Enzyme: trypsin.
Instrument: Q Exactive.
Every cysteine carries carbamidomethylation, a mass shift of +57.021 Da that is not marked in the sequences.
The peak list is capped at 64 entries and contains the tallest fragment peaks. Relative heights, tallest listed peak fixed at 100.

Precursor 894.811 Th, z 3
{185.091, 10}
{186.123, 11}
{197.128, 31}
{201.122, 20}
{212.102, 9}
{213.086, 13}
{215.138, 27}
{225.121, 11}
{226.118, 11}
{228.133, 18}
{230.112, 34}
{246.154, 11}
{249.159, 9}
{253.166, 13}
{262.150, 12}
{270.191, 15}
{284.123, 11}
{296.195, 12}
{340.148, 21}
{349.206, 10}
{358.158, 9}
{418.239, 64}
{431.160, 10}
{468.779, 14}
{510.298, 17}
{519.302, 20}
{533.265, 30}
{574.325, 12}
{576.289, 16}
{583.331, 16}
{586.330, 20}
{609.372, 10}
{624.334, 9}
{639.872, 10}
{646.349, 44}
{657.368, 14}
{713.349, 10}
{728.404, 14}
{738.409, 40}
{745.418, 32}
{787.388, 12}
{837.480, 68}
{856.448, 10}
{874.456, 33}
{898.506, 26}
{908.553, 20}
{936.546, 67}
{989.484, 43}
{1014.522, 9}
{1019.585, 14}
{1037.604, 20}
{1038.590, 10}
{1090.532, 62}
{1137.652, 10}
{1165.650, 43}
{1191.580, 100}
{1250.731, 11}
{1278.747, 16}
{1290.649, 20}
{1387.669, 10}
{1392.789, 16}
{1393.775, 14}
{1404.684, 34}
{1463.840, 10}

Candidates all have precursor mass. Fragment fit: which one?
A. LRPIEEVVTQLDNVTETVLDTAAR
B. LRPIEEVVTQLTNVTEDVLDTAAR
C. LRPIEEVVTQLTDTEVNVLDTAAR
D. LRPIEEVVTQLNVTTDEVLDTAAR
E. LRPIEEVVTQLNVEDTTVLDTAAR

The peptide is LRPIEEVVTQLNVTTDEVLDTAAR (D). Matches among the b and y ions: 19 for A, 20 for B, 18 for C, 24 for D and 21 for E.

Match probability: 99%
Marked peaks: 246.154 = y2, 418.239 = y4, 533.265 = y5, 646.349 = y6, 745.418 = y7, 874.456 = y8, 989.484 = y9, 1090.532 = y10, 1191.580 = y11, 1290.649 = y12, 1404.684 = y13, 270.191 = b2, 609.372 = b5, 738.409 = b6, 837.480 = b7, 936.546 = b8, 468.779 = b8(2+), 1037.604 = b9, 519.302 = b9(2+), 1165.650 = b10, 583.331 = b10(2+), 1278.747 = b11, 639.872 = b11(2+), 1392.789 = b12, 856.448 = y8-H2O, 1387.669 = y13-NH3, 253.166 = b2-NH3, 1019.585 = b9-H2O, 510.298 = b9-H2O(2+), 574.325 = b10-H2O(2+), 908.553 = a8, 1137.652 = a10, 201.122 = internal VT, 212.102 = internal TQ-H2O, 228.133 = internal LN, 230.112 = internal TQ, 340.148 = internal EEV-H2O, 358.158 = internal EEV